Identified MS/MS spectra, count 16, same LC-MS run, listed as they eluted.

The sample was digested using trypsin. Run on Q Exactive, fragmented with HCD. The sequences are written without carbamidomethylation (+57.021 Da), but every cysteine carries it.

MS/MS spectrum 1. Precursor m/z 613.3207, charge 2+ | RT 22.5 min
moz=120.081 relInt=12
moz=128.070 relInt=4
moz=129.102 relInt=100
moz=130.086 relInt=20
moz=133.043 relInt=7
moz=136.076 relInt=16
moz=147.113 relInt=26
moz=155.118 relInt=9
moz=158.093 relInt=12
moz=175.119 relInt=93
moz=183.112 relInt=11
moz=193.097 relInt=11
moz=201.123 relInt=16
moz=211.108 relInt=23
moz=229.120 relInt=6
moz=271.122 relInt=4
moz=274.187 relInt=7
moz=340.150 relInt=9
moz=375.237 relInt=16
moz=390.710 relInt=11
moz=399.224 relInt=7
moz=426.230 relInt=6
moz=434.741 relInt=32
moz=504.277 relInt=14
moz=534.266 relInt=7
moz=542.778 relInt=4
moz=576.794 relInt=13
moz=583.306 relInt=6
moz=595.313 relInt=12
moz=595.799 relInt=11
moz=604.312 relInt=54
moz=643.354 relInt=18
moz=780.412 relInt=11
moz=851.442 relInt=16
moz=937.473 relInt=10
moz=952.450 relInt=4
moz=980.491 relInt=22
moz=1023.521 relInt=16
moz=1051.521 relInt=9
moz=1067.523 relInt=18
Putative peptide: [Acetyl]-VSEAHRETVR, 0.90
Peak annotations: 175.12 y1, 274.19 y2, 375.24 y3, 504.28 y4, 399.22 y6++, 434.74 y7++, 542.78 y9++, 229.12 b2, 952.45 b8, 1051.52 b9, 158.09 y1-NH3, 643.35 y5-NH3, 780.41 y6-NH3, 390.71 y6-NH3++, 851.44 y7-NH3, 426.23 y7-NH3++, 980.49 y8-NH3, 1067.52 y9-NH3, 534.27 y9-NH3++, 211.11 b2-H2O, 340.15 b3-H2O, 201.12 a2, 1023.52 a9, 604.31 precursor-H2O++

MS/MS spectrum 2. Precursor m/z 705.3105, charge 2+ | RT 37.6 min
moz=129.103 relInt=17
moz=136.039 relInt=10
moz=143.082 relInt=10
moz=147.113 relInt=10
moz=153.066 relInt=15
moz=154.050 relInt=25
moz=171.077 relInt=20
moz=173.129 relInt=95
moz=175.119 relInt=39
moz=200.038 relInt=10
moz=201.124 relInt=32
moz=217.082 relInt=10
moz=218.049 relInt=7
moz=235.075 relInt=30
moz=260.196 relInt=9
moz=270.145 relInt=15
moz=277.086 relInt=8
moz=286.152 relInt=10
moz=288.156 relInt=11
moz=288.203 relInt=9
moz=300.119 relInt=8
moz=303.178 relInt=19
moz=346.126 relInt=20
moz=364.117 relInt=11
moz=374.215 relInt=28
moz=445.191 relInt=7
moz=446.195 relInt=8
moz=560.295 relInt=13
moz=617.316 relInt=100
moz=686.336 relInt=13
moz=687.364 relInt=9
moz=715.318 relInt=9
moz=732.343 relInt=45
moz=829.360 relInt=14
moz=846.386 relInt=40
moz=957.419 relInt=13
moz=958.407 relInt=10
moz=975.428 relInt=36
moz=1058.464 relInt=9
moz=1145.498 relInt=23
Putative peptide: SLSM[Oxidation]ENN[Deamidated]GWAQR, 0.99
Peak annotations: 175.12 y1, 303.18 y2, 374.22 y3, 560.30 y4, 617.32 y5, 732.34 y6, 846.39 y7, 975.43 y8, 201.12 b2, 288.16 b3, 286.15 y2-NH3, 715.32 y6-NH3, 829.36 y7-NH3, 957.42 y8-H2O, 958.41 y8-NH3, 1058.46 y9-CH4SO, 1145.50 y10-CH4SO, 270.15 b3-H2O, 173.13 a2, 235.08 int. SM[Oxidation], 277.09 int. M[Oxidation]E, 364.12 int. SM[Oxidation]E

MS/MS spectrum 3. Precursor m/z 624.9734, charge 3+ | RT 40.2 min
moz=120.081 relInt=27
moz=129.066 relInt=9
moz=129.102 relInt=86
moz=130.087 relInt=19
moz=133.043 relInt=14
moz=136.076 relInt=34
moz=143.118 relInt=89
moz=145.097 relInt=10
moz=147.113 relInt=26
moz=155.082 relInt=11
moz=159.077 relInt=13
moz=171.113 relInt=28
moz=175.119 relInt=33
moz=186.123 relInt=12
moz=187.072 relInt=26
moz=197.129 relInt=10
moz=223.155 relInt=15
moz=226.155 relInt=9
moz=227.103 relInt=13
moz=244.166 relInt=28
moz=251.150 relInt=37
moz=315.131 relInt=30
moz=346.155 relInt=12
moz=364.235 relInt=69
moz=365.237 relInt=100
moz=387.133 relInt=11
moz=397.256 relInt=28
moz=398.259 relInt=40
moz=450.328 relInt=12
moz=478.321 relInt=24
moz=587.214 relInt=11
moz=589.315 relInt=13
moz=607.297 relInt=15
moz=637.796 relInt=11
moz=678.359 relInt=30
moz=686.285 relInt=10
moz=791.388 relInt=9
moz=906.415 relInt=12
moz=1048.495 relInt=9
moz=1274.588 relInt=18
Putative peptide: AVGEQLPECEAVCGKPK via the M+1 peak, 0.90
Peak annotations: 147.11 y1, 244.17 y2, 589.32 y5, 1048.50 y9, 1274.59 y11, 637.80 y11++, 171.11 b2, 129.10 y1-H2O, 130.09 y1-NH3, 226.16 y2-H2O, 143.12 a2, 315.13 int. GEQ, 346.16 int. CGK, 387.13 int. PEC, 587.21 int. PECEA, 686.29 int. PECEAV, 133.04 immonium C(cam)

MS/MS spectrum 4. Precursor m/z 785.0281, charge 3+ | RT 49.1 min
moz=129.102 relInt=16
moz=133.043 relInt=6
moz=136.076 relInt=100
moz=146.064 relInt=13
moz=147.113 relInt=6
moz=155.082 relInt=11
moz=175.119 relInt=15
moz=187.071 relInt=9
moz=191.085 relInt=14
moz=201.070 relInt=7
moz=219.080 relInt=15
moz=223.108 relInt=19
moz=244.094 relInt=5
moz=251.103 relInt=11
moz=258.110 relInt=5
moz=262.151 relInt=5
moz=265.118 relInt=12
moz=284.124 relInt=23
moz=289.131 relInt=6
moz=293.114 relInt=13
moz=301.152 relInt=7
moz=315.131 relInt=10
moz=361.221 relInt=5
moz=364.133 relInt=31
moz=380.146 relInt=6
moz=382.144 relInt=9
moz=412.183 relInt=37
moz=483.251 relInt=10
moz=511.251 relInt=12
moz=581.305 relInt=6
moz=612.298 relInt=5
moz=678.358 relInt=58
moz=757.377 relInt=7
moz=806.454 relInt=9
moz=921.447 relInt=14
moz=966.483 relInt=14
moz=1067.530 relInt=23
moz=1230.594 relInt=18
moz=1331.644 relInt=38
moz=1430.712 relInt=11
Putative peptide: MSYEPGEQVTYTCKPGYVSR via the M+1 peak, 0.99
Peak annotations: 175.12 y1, 262.15 y2, 361.22 y3, 581.31 y5, 678.36 y6, 806.45 y7, 966.48 y8, 1067.53 y9, 1230.59 y10, 1331.64 y11, 1430.71 y12, 921.45 y16++, 219.08 b2, 382.14 b3, 201.07 b2-H2O, 364.13 b3-H2O, 191.09 a2, 155.08 int. PG, 187.07 int. GE, 223.11 int. SY-CO, 251.10 int. SY, 258.11 int. EQ, 265.12 int. TY, 284.12 int. EPG, 289.13 int. CK, 293.11 int. YE, 315.13 int. GEQ, 380.15 int. SYE, 412.18 int. PGEQ, 511.25 int. PGEQV, 612.30 int. PGEQVT, 133.04 immonium C(cam), 136.08 immonium Y

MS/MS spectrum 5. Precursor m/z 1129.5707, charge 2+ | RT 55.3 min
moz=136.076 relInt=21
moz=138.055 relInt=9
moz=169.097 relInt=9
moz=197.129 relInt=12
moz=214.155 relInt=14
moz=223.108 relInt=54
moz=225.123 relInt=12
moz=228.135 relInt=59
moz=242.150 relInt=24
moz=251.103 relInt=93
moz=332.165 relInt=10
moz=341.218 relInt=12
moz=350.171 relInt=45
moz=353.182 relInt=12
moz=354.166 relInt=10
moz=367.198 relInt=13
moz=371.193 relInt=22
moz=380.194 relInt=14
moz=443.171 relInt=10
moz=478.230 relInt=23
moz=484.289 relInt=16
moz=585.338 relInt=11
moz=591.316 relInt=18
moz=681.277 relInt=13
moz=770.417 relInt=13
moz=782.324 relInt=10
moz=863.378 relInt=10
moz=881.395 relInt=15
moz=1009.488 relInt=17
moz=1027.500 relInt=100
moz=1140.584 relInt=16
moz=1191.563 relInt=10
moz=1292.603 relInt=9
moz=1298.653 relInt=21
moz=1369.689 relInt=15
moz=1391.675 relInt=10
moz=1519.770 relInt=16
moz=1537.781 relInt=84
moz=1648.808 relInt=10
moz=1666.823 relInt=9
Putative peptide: SYVQLEPAAGTLPCGQTHTVK via the M+1 peak, 0.99
Peak annotations: 484.29 y4, 585.34 y5, 770.42 y7, 1027.50 y9, 1140.58 y10, 1298.65 y12, 1369.69 y13, 1537.78 y15, 1666.82 y16, 251.10 b2, 350.17 b3, 478.23 b4, 591.32 b5, 1009.49 y9-H2O, 1519.77 y15-H2O, 1648.81 y16-H2O, 223.11 a2, 169.10 int. PA, 214.16 int. QL-CO, 228.14 int. VQ, 242.15 int. QL, 341.22 int. VQL, 353.18 int. QLE-H2O, 371.19 int. QLE, 443.17 int. PCGQ, 681.28 int. PCGQTH, 136.08 immonium Y

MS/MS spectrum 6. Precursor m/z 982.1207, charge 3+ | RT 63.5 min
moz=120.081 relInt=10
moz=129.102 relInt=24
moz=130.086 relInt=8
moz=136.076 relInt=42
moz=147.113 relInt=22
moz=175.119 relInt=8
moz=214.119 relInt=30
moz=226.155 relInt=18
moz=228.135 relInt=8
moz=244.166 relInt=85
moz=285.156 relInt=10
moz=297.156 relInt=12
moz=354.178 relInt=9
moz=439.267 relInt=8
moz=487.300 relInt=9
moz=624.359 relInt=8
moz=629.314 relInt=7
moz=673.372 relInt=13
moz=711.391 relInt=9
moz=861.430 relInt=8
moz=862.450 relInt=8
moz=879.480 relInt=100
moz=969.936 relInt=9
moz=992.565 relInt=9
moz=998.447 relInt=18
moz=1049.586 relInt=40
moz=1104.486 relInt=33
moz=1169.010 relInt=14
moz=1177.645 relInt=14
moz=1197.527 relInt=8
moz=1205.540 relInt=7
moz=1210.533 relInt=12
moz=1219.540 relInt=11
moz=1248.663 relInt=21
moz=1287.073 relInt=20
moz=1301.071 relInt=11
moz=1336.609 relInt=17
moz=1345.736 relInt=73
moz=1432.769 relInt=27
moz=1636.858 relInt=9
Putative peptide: CCSESLVDRRPCFSALGPDETYVPK via the M+1 peak, 0.90
Peak annotations: 147.11 y1, 244.17 y2, 969.94 b16++, 998.45 b17++, 1104.49 b19++, 1169.01 b20++, 1219.54 b21++, 1301.07 b22++, 129.10 y1-H2O, 130.09 y1-NH3, 226.16 y2-H2O, 1210.53 b21-H2O++, 120.08 immonium F, 136.08 immonium Y

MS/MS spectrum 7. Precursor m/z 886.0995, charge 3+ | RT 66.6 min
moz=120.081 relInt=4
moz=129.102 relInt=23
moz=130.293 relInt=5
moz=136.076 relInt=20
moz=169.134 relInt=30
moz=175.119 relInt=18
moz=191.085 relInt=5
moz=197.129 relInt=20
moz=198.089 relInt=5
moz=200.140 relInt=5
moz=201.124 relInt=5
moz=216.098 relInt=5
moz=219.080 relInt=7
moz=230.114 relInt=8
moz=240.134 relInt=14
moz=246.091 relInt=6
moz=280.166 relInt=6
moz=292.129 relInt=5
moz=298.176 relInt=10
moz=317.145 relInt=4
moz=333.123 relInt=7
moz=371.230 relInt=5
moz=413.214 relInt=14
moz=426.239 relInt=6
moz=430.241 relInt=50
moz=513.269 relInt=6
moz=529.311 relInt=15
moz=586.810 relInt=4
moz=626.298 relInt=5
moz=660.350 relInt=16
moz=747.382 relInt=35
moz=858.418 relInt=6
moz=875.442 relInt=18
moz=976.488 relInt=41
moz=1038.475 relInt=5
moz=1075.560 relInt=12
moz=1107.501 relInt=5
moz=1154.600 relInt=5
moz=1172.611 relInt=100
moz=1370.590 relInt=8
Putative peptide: EKLSDSSYQSMNIPVTQSMVPSAR via the M+1 peak, 0.99
Peak annotations: 175.12 y1, 430.24 y4, 529.31 y5, 660.35 y6, 747.38 y7, 875.44 y8, 976.49 y9, 1075.56 y10, 1172.61 y11, 586.81 y11++, 371.23 b3, 1038.48 b9, 1370.59 b12, 413.21 y4-NH3, 858.42 y8-NH3, 1154.60 y11-H2O, 240.13 b2-H2O, 1107.50 b10-H2O, 169.13 int. PV-CO, 191.09 int. SM-CO, 197.13 int. PV, 198.09 int. QS-H2O, 201.12 int. LS, 216.10 int. QS, 219.08 int. SM, 230.11 int. TQ, 246.09 int. MN, 280.17 int. PVT-H2O, 292.13 int. YQ, 298.18 int. PVT, 317.15 int. TQS, 333.12 int. SMN, 426.24 int. PVTQ, 513.27 int. PVTQS, 136.08 immonium Y

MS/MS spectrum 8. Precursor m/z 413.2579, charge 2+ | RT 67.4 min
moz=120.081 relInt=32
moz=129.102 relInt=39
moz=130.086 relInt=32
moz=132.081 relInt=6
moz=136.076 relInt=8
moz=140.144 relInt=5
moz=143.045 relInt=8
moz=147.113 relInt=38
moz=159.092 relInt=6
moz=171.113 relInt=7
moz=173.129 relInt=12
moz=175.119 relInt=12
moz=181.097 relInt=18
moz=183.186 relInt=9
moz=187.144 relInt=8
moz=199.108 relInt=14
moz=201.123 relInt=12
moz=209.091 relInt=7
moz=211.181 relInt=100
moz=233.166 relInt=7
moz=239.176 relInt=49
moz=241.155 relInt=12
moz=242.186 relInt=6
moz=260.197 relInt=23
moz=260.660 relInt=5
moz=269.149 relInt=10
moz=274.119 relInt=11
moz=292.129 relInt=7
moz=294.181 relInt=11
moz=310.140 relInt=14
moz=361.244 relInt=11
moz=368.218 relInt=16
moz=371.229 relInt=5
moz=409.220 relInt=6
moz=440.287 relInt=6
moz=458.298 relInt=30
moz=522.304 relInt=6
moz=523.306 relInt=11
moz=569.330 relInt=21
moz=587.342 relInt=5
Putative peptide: [Delta:H(2)C(2)]-VLEPTLK, 0.90
Peak annotations: 147.11 y1, 260.20 y2, 361.24 y3, 458.30 y4, 587.34 y5, 239.18 b2, 368.22 b3, 129.10 y1-H2O, 130.09 y1-NH3, 242.19 y2-H2O, 440.29 y4-H2O, 569.33 y5-H2O, 211.18 a2, 171.11 int. PT-CO, 181.10 int. PT-H2O, 199.11 int. PT

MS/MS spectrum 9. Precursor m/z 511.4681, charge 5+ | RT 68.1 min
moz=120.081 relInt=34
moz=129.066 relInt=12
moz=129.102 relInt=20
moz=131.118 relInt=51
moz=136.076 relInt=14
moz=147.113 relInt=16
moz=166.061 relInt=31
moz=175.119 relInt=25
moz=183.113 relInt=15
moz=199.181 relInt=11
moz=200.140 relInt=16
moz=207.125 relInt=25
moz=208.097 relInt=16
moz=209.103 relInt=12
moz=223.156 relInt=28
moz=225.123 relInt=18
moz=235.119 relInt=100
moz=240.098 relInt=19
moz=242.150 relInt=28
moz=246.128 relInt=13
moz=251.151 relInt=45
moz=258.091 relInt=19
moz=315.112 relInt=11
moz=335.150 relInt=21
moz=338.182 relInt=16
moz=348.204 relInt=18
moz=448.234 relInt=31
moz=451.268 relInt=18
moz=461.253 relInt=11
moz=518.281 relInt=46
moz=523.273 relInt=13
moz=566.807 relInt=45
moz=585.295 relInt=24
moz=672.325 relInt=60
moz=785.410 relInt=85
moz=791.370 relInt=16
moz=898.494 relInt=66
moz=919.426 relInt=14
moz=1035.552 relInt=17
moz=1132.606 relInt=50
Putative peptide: LQQVLHADSGPCLPHLLSHLCR via the M+2 peak, 0.90
Peak annotations: 175.12 y1, 335.15 y2, 448.23 y3, 585.30 y4, 672.33 y5, 785.41 y6, 898.49 y7, 1035.55 y8, 518.28 y8++, 1132.61 y9, 566.81 y9++, 242.15 b2, 225.12 b2-NH3, 451.27 b4-H2O, 207.13 int. PH-CO, 209.10 int. HA, 223.16 int. LH-CO, 235.12 int. PH, 251.15 int. LH, 258.09 int. PC, 315.11 int. GPC, 338.18 int. LSH, 348.20 int. LPH

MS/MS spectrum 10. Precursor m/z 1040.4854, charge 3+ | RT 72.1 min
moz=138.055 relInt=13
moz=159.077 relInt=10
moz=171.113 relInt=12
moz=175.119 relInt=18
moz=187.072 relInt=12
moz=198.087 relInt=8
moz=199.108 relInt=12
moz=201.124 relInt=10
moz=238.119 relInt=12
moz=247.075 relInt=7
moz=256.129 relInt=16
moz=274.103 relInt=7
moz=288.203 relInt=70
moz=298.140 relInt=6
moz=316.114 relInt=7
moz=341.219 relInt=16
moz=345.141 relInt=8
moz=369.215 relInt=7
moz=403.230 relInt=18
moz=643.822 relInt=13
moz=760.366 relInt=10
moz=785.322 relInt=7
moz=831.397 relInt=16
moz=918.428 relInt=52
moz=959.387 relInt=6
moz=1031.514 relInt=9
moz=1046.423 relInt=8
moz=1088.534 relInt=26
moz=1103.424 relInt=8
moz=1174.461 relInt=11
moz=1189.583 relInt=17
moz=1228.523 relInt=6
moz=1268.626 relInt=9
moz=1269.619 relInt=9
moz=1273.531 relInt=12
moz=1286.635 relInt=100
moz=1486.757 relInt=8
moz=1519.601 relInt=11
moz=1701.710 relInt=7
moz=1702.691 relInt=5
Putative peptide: ASGEESSSGSSHAVMDISLPTGISANQDDLR via the M+1 peak, 0.99
Peak annotations: 175.12 y1, 288.20 y2, 403.23 y3, 760.37 y6, 831.40 y7, 918.43 y8, 1031.51 y9, 1088.53 y10, 1189.58 y11, 1286.64 y12, 643.82 y12++, 1486.76 y14, 159.08 b2, 345.14 b4, 1103.42 b12, 1174.46 b13, 1273.53 b14, 1519.60 b16, 1268.63 y12-H2O, 1269.62 y12-NH3, 198.09 b3-H2O, 1701.71 b18-H2O, 171.11 int. AV, 187.07 int. GE, 199.11 int. PT, 201.12 int. IS, 238.12 int. PTG-H2O, 247.08 int. MD, 256.13 int. PTG, 274.10 int. SGE, 316.11 int. GEE, 369.22 int. LPTG

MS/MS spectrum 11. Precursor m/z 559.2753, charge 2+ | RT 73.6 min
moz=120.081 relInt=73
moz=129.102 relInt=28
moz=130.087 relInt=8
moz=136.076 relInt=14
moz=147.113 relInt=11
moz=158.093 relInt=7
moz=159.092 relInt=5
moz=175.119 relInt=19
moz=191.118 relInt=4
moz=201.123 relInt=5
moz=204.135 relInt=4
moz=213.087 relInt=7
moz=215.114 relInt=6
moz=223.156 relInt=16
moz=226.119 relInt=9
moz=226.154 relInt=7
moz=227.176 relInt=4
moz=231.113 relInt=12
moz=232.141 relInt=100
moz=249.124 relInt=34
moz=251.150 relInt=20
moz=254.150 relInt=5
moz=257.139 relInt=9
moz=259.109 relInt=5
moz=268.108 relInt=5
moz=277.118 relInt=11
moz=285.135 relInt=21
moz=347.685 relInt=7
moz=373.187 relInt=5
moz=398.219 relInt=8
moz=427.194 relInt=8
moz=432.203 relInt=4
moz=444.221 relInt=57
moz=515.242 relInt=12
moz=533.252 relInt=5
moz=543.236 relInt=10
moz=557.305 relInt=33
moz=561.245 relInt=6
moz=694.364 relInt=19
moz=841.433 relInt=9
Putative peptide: EFFHLPDGR, 0.99
Peak annotations: 175.12 y1, 232.14 y2, 444.22 y4, 557.31 y5, 694.36 y6, 347.69 y6++, 841.43 y7, 277.12 b2, 561.25 b4, 158.09 y1-NH3, 215.11 y2-NH3, 427.19 y4-NH3, 259.11 b2-H2O, 543.24 b4-H2O, 249.12 a2, 533.25 a4, 213.09 int. PD, 223.16 int. HL-CO, 251.15 int. HL, 257.14 int. FH-CO, 285.14 int. FH, 398.22 int. FHL, 432.20 int. FFH, 120.08 immonium F

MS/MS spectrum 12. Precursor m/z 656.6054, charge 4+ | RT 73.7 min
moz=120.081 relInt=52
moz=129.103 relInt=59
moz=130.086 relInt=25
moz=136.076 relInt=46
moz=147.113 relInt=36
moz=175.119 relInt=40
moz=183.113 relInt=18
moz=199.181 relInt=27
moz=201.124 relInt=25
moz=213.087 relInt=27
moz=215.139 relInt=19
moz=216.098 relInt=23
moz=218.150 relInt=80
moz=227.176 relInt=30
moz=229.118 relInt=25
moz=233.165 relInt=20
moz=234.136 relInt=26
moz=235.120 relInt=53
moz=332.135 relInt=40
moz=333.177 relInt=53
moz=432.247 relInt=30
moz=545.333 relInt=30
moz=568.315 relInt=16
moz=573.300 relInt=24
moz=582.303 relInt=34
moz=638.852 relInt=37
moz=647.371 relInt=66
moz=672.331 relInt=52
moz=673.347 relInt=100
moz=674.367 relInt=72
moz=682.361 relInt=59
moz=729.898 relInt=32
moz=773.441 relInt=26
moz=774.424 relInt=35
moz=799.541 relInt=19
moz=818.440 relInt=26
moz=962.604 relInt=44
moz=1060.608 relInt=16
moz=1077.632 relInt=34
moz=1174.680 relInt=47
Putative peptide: YGLHNLQISHLSIASSQVELVDAK via the M+1 peak, 0.90
Peak annotations: 147.11 y1, 218.15 y2, 333.18 y3, 432.25 y4, 545.33 y5, 674.37 y6, 773.44 y7, 582.30 b10++, 682.36 b12++, 774.42 b14++, 129.10 y1-H2O, 130.09 y1-NH3, 201.12 y2-NH3, 573.30 b10-H2O++, 729.90 b13-H2O++, 216.10 int. SQ, 229.12 int. VE, 136.08 immonium Y

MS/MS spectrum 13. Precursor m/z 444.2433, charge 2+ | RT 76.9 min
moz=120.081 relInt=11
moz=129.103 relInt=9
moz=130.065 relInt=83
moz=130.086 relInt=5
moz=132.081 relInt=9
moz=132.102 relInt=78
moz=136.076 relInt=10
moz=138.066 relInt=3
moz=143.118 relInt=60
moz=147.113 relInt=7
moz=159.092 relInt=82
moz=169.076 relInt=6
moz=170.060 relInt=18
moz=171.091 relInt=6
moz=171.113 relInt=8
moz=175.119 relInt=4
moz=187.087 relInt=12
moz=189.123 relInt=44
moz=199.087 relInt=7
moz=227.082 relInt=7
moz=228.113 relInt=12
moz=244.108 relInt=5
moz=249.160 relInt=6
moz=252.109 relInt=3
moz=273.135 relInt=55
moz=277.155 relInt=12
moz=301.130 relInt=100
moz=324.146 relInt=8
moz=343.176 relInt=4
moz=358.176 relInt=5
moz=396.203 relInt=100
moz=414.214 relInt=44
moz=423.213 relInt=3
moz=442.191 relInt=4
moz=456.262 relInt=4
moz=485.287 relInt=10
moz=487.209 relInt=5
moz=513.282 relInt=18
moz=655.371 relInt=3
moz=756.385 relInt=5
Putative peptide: HYLVWGL, 0.98
Peak annotations: 132.10 y1, 189.12 y2, 301.13 b2, 414.21 b3, 513.28 b4, 756.39 b6, 171.11 y2-H2O, 456.26 y4-H2O, 396.20 b3-H2O, 273.14 a2, 485.29 a4, 244.11 int. WG, 249.16 int. YL-CO, 277.16 int. YL, 343.18 int. VWG, 136.08 immonium Y, 159.09 immonium W

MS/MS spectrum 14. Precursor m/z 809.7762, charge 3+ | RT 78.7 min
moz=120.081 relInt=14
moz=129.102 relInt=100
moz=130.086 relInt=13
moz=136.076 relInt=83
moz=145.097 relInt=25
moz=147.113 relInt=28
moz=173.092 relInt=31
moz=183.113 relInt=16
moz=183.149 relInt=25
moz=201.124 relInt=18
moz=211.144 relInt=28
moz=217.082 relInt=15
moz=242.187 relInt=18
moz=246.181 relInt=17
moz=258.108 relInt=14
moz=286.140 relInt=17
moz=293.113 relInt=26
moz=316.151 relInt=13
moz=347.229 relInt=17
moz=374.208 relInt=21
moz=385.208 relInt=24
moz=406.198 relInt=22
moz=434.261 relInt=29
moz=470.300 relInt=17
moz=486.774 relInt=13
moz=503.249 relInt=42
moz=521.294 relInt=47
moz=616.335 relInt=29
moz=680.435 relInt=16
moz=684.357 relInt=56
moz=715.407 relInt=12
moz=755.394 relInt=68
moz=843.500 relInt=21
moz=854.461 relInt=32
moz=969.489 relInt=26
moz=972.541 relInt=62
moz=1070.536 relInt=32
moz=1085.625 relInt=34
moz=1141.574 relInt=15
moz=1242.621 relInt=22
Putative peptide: IKVEPLYELVTATDVAYSSTVK via the M+1 peak, 0.99
Peak annotations: 147.11 y1, 246.18 y2, 347.23 y3, 434.26 y4, 521.29 y5, 684.36 y6, 755.39 y7, 854.46 y8, 969.49 y9, 1070.54 y10, 1141.57 y11, 1242.62 y12, 242.19 b2, 470.30 b4, 680.44 b6, 843.50 b7, 972.54 b8, 486.77 b8++, 1085.63 b9, 129.10 y1-H2O, 130.09 y1-NH3, 145.10 int. TA-CO, 173.09 int. TA, 183.11 int. VT-H2O, 183.15 int. PL-CO, 201.12 int. VT, 211.14 int. PL, 217.08 int. TD, 286.14 int. DVA, 293.11 int. YE, 316.15 int. TDV, 374.21 int. PLY, 406.20 int. LYE, 503.25 int. EPLY, 616.34 int. PLYEL, 715.41 int. PLYELV, 136.08 immonium Y

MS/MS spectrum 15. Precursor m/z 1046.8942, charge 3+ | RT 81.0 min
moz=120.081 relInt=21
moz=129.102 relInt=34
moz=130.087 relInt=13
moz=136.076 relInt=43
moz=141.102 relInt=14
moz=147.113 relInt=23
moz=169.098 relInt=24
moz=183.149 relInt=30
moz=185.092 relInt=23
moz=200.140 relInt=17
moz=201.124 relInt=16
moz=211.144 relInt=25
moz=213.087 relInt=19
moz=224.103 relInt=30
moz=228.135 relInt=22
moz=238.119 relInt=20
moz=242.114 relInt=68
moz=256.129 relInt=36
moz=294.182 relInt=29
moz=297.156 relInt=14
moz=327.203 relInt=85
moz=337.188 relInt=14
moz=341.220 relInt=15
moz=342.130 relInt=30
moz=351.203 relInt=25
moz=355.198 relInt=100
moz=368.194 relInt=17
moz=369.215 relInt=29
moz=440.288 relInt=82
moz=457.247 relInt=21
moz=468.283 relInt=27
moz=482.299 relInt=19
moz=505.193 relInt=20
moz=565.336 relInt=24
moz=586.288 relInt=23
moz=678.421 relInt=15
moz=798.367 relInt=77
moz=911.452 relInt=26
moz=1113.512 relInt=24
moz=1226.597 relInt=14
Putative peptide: LPSGLPASLLTLYLDNNKISDIPDEYFK via the M+2 peak, 0.85
Peak annotations: 147.11 y1, 294.18 y2, 457.25 y3, 586.29 y4, 798.37 y6, 911.45 y7, 1113.51 y9, 1226.60 y10, 211.14 b2, 355.20 b4, 468.28 b5, 565.34 b6, 129.10 y1-H2O, 130.09 y1-NH3, 337.19 b4-H2O, 183.15 a2, 327.20 a4, 440.29 a5, 141.10 int. PA-CO, 169.10 int. PA, 185.09 int. PS, 201.12 int. SL, 213.09 int. PD, 224.10 int. PSG-H2O, 238.12 int. PAS-H2O, 242.11 int. PSG, 256.13 int. PAS, 342.13 int. PDE, 369.22 int. LPAS, 482.30 int. PASLL, 505.19 int. PDEY, 120.08 immonium F, 136.08 immonium Y

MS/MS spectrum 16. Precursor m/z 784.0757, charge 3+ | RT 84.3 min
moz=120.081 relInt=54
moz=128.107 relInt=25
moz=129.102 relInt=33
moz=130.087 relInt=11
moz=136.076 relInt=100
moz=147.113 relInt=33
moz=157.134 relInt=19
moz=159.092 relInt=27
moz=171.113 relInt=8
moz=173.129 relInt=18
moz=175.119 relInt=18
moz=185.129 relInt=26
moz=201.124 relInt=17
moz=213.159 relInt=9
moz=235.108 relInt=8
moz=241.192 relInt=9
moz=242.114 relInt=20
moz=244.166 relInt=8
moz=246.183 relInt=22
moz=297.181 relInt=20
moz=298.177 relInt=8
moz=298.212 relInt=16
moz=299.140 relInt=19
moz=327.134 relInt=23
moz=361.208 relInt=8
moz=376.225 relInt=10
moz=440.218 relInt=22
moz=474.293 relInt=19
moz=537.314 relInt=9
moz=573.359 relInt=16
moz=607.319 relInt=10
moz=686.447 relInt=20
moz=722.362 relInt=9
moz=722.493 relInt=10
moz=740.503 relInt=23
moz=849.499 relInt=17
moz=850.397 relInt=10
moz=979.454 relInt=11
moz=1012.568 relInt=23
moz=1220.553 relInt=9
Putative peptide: VADAHLDGAESATVYYLVLDVK via the M+1 peak, 0.99
Peak annotations: 147.11 y1, 246.18 y2, 361.21 y3, 474.29 y4, 573.36 y5, 686.45 y6, 849.50 y7, 1012.57 y8, 171.11 b2, 607.32 b6, 850.40 b9, 979.45 b10, 129.10 y1-H2O, 130.09 y1-NH3, 1220.55 b13-H2O, 173.13 int. TV-CO, 201.12 int. TV, 213.16 int. LV, 299.14 int. YY-CO, 327.13 int. YY, 376.23 int. YLV, 440.22 int. YYL, 136.08 immonium Y